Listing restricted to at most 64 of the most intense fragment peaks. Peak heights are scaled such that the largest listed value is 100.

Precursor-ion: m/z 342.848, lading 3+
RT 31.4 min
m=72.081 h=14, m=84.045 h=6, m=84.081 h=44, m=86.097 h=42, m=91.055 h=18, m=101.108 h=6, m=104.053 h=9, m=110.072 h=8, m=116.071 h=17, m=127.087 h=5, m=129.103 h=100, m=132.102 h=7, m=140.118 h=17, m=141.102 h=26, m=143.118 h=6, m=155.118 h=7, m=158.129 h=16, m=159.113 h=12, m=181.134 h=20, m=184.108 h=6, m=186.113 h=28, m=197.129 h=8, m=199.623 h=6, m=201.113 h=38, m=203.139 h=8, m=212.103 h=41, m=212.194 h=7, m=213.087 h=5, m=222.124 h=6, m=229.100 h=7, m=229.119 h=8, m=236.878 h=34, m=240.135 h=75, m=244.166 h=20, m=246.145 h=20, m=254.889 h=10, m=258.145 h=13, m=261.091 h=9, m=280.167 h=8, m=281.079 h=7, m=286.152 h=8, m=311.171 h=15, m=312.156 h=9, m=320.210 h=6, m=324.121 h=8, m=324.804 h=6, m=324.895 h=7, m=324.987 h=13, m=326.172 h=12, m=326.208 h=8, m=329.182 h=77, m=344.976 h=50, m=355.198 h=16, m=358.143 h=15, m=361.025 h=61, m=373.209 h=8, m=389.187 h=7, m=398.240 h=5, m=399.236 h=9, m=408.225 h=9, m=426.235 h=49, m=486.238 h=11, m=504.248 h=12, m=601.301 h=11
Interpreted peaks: 116.07 -> y1, 244.17 -> y2, 373.21 -> y3, 504.25 -> y4, 601.30 -> y5, 258.15 -> b2, 329.18 -> b3, 426.24 -> b4, 355.20 -> y3-H2O, 486.24 -> y4-H2O, 240.14 -> b2-H2O, 311.17 -> b3-H2O, 312.16 -> b3-NH3, 408.23 -> b4-H2O, 101.11 -> a1, 398.24 -> a4, 358.14 -> internal PME, 389.19 -> internal MEK, 84.05 -> E-H2O immonium, 84.08 -> K-NH3 immonium, 104.05 -> M immonium
Putative peptide: KEAPPMEKP
Confidence in the match: 99%
PTMs: none; Chemical formula: C45H75N11O14S; Theoretical neutral mass: 1025.5216 Da; Matched intensity: 37%; Cleavages seen: 7 of 8; Neutral mass: 1025.522 Da; Order not fixed by the main ion series: K1-E2

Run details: The sample comes from Homo sapiens. Sample details: strain: HAP1; material: cultured cells; extract: HLA class I immunopeptides (W6/32 immunoprecipitation). Protease digestion: not performed. MS2 spectra: HCD, acquired on Q Exactive HF.